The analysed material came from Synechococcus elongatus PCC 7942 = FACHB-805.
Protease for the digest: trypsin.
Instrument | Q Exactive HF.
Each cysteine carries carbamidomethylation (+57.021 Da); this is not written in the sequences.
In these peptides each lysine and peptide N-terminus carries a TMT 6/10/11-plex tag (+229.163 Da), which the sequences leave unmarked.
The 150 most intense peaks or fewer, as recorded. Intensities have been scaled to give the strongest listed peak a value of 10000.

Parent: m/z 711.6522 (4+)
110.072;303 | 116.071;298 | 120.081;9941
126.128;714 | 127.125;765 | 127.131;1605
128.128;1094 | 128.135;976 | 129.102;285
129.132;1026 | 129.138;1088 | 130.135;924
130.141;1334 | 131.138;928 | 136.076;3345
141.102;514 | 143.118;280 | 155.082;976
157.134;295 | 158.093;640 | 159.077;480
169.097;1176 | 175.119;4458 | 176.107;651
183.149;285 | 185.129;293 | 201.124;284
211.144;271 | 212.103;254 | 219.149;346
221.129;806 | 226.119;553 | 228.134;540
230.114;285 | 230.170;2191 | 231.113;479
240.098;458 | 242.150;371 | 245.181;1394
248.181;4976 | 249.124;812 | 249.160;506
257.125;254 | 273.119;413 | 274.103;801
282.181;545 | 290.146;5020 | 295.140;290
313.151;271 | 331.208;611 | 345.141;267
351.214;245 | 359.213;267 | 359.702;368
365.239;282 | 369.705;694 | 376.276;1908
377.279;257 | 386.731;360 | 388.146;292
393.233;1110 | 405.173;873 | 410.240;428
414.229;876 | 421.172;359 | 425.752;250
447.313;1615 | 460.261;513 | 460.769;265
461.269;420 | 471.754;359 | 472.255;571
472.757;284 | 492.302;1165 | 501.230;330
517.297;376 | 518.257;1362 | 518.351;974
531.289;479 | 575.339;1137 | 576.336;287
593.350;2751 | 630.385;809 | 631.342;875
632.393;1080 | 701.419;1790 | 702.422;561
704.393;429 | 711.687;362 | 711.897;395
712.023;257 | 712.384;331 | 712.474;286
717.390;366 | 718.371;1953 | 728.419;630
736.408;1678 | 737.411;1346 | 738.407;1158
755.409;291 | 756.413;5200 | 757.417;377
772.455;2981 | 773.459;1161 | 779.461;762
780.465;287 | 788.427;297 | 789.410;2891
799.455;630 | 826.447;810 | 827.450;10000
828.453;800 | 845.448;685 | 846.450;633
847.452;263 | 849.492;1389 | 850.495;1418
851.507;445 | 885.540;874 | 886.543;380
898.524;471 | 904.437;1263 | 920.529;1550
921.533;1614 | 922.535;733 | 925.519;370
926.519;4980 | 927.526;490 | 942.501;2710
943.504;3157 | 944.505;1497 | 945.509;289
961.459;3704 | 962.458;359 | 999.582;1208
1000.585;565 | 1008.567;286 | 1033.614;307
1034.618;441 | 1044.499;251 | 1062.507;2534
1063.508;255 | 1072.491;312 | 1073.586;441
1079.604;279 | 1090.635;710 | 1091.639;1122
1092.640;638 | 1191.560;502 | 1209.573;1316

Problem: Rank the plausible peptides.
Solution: WTLAALNVPALQQEATQFNAAK
Confidence in the match: 0.99

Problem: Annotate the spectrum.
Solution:
m/z 120.081: Imm-F
m/z 126.128: reporter
m/z 127.125: reporter
m/z 127.131: reporter
m/z 128.128: reporter
m/z 128.135: reporter
m/z 129.132: reporter
m/z 129.138: reporter
m/z 130.135: reporter
m/z 130.141: reporter
m/z 131.138: reporter
m/z 230.170: whole tag
m/z 376.276: y1
m/z 377.279: y1 isotope
m/z 447.313: y2
m/z 517.297: b2
m/z 518.351: y3
m/z 630.385: b3
m/z 632.393: y4
m/z 701.419: b4
m/z 702.422: b4 isotope
m/z 772.455: b5
m/z 773.459: b5 isotope
m/z 779.461: y5
m/z 780.465: y5 isotope
m/z 885.540: b6
m/z 886.543: b6 isotope
m/z 999.582: b7
m/z 1000.585: b7 isotope
m/z 1008.567: y7
m/z 1079.604: y8
Likely also present: YVTYAVFTGDASILDDR, charge 3, m/z 712.37; its peaks: y1 175.119, y2 290.146, y3 405.173, b2 492.302, y4 518.257, b3 593.350, y5 631.342, y6 718.371, b4 756.413, y7 789.410, b5 827.450, y8 904.437, b6 926.519, y9 961.459, y10 1062.507, b7 1073.586, y11 1209.573